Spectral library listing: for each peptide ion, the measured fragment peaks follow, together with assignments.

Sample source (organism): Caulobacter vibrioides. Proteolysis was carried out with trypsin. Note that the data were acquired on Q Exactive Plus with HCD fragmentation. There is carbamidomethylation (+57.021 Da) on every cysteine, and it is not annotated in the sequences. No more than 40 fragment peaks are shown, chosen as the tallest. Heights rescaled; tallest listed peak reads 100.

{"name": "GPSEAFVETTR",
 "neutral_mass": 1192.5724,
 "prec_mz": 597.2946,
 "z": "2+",
 "peaks": {"84.082": 11, "86.097": 100, "120.081": [25, "F immonium"], "127.087": [46, "a2"], "129.102": 16, "136.076": 18, "138.055": 10, "147.113": 9, "155.081": [31, "b2"], "165.055": 5, "173.128": 17, "175.119": [13, "y1"], "182.081": 15, "185.092": [7, "int. PS"], "197.092": 5, "201.123": 9, "204.134": 6, "224.103": [15, "b3-H2O"], "226.119": 10, "242.113": [18, "b3"], "261.155": 10, "270.108": 6, "297.108": 7, "298.140": 7, "353.144": [10, "b4-H2O"], "360.224": 5, "377.215": [11, "y3"], "439.223": 11, "468.256": 7, "506.258": [15, "y4"], "587.800": 5, "605.326": [21, "y5"], "696.363": 10, "752.393": [45, "y6"], "769.369": 6, "783.374": 10, "823.430": [39, "y7"], "877.438": 15, "952.472": [16, "y8"], "1039.504": [24, "y9"]}}
Match confidence: almost certain

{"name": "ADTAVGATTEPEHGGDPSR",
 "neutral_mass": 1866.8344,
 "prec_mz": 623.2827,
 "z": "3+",
 "peaks": {"110.072": [18, "H immonium"], "141.066": 9, "143.118": [6, "int. AV-CO"], "145.097": [10, "int. TA-CO"], "157.097": [6, "int. VG"], "159.077": [6, "a2"], "171.113": [4, "int. AV"], "173.092": [19, "int. TA"], "175.119": [10, "y1"], "185.092": [12, "int. PS"], "187.071": [16, "b2"], "199.071": 5, "230.113": [7, "int. GAT"], "244.092": 7, "269.125": 5, "270.108": [42, "b3-H2O"], "288.118": [29, "b3"], "295.140": 8, "313.150": 20, "314.129": 5, "331.162": [7, "a4"], "341.146": [33, "b4-H2O"], "359.156": [16, "b4"], "359.202": [100, "y3"], "363.169": [12, "y7++"], "424.181": 6, "476.217": [26, "y9++"], "531.733": [8, "y10-H2O++"], "588.274": [13, "y6"], "591.263": [6, "y11++"], "593.230": [13, "int. PEHGGD"], "641.786": [8, "y12++"], "696.811": [4, "y14-H2O++"], "705.816": [19, "y14++"], "725.330": [13, "y7"], "755.350": [6, "y15++"], "951.427": [52, "y9"], "1052.424": 9, "1080.473": [7, "y10"], "1181.528": [4, "y11"]}}
Match confidence: almost certain

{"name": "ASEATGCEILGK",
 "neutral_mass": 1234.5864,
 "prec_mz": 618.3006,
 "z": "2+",
 "peaks": {"86.097": [32, "L/I immonium"], "102.055": [94, "E immonium"], "129.102": [31, "y1-H2O"], "130.050": 6, "130.086": [15, "y1-NH3"], "131.081": [50, "a2"], "136.076": 7, "141.066": [49, "b2-H2O"], "147.113": [29, "y1"], "159.076": [80, "b2"], "173.092": [21, "int. AT"], "175.119": 14, "183.077": [8, "int. EA-H2O"], "186.124": [19, "y2-H2O"], "189.087": [19, "int. SE-CO"], "199.071": [24, "int. SE-H2O"], "201.087": [23, "int. EA"], "204.134": [100, "y2"], "217.083": [30, "int. SE"], "251.150": 9, "270.108": [93, "b3-H2O"], "288.118": [57, "b3"], "317.218": [73, "y3"], "341.145": [8, "b4-H2O"], "347.100": [18, "int. GCE"], "359.156": [17, "b4"], "430.303": [22, "y4"], "439.224": [7, "y8++"], "448.150": [8, "int. TGCE"], "460.187": [20, "int. GCEI"], "465.740": [6, "y9-H2O++"], "559.345": [18, "y5"], "561.233": 19, "632.274": 6, "719.373": [20, "y6"], "776.397": [77, "y7"], "877.445": [89, "y8"], "930.465": [7, "y9-H2O"], "948.480": [73, "y9"], "1077.516": [18, "y10"]}}
Match confidence: almost certain